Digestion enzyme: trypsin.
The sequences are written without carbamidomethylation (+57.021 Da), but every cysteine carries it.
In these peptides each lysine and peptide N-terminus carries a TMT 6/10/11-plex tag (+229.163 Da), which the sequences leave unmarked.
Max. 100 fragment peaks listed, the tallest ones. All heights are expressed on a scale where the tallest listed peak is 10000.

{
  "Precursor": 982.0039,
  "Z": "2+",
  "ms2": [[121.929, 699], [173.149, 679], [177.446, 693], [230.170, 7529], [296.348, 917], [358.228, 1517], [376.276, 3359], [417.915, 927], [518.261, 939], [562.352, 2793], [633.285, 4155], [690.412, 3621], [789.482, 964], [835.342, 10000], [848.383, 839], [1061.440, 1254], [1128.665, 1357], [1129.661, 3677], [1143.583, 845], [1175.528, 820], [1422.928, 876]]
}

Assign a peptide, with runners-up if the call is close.
QCDSDPELVQWK
How sure: high

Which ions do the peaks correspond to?
230.170 cleaved tag, 358.228 b1, 376.276 y1, 518.261 b2, 562.352 y2, 633.285 b3, 690.412 y3, 789.482 y4, 835.342 b5, 1061.440 b7, 1128.665 y7

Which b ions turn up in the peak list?
b1, b2, b3, b5 and b7.

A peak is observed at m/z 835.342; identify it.
That peak, m/z 835.342, is b5: the first 5 residues (QCDSD), charge 1+.

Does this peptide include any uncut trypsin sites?
Zero missed sites.

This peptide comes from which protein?
Beta-adrenergic receptor kinase 1 (GRK2, P25098), residues 633 to 644.